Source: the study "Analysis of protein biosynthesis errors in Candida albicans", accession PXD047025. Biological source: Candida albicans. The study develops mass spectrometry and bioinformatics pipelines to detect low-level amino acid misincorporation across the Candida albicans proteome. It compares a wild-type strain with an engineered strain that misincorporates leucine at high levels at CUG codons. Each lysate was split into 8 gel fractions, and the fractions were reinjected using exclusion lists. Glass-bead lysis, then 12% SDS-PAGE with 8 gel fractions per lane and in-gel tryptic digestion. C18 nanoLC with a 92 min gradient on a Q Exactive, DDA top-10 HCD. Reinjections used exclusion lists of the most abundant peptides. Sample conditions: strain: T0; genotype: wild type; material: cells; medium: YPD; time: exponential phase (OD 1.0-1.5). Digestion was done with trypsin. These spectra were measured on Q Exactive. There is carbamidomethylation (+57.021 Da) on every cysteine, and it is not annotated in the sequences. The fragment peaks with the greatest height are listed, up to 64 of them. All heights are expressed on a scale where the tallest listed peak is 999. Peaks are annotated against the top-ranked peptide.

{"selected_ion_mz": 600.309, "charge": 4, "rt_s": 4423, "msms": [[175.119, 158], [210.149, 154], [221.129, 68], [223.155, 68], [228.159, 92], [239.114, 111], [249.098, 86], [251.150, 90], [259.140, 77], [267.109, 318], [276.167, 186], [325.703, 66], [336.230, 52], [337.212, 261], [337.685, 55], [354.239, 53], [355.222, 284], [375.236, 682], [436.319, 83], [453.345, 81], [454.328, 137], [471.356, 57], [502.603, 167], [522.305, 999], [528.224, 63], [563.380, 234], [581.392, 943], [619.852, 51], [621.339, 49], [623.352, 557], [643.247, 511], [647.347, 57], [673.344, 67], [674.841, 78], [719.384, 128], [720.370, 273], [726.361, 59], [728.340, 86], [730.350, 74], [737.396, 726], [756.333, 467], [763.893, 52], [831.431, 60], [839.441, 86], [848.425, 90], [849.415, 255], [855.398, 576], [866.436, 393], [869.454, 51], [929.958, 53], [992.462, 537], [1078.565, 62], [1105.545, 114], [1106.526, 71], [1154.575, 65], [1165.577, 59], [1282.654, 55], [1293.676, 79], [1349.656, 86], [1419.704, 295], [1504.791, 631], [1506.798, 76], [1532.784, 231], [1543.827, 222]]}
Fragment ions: 175.12 (y1); 276.17 (y2); 375.24 (y3); 522.31 (y4); 623.35 (y5); 737.40 (y6); 866.44 (y7); 1165.58 (y10); 1293.68 (y11); 647.35 (y11^2); 1543.83 (y13); 267.11 (b2); 528.22 (b5); 643.25 (b6); 756.33 (b7); 855.40 (b8); 992.46 (b9); 1105.55 (b10); 674.84 (b12^2); 1419.70 (b13); 1532.78 (b14); 259.14 (y2-NH3); 719.38 (y6-H2O); 720.37 (y6-NH3); 848.43 (y7-H2O); 849.42 (y7-NH3); 249.10 (b2-H2O); 929.96 (b17-H2O^2); 239.11 (a2); 728.34 (a7); 1504.79 (a14); 223.16 (HI-CO internal); 251.15 (HI internal)
Shortlist:
1) HEGGFDLVHIKDALENTFVTR | 0.99
PTMs: none
Molecular formula: C107H164N30O33
Calculated monoisotopic mass: 2397.2077 Da
Share of listed intensity explained: 71%
Bonds covered: 17 of 20
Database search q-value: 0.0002
Neutral mass: 2397.207 Da
Order not fixed by the main ion series: H1-E2, G3-F5